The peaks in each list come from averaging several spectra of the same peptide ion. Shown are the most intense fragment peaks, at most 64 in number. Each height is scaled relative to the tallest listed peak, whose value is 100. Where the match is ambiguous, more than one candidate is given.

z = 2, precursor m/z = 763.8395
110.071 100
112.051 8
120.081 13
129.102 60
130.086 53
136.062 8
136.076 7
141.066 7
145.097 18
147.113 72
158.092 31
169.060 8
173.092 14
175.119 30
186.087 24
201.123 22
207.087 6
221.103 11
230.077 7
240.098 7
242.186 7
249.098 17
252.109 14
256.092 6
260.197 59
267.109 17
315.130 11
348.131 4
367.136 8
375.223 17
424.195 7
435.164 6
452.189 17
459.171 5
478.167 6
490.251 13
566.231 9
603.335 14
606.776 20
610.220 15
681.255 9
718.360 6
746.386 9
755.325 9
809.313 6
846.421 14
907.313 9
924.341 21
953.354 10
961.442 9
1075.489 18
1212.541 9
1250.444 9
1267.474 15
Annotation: y1 +K = 147.113, y2 +L = 260.197, y3 +D = 375.223, y4 +D = 490.251, y5 +I = 603.335, y6 +D = 718.360, y8 +GA = 846.421, y9 +D = 961.442, y10 +N = 1075.489, y11 +H = 1212.541, y11++ = 606.776, b2 +NA = 186.087, b3 +E = 315.130, b4 +H = 452.189, b5 +N = 566.231, b6 +D = 681.255, b8 +GA = 809.313, b9 +D = 924.341, b12 +IDD = 1267.474, y1-H2O = 129.102, y1-NH3 = 130.086, y2-H2O = 242.186, b2-NH3 = 169.060, b4-NH3 = 435.164, b9-NH3 = 907.313, b12-NH3 = 1250.444, a2 = 158.092, a4 = 424.195, parent-NH3++ = 755.325, int ND = 230.077, int EH-H2O = 249.098, int HN = 252.109, int EH = 267.109, int HND = 367.136, int DIDD = 459.171, immonium H = 110.071
Assignment: NAEHNDGADIDDLK 99%
Modifications: none
Formula: C61H95N19O27
Theoretical neutral mass: 1525.6645 Da
Bonds covered: 11 of 13
From protein: Large ribosomal subunit protein uL22 (rplV, P61175)
Protein positions: 57-70
Organism: Escherichia coli
Residues whose order the peaks leave open: N1-A2, G7-A8

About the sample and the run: This sample is of Escherichia coli origin. Tandem mass spectra were obtained by HCD.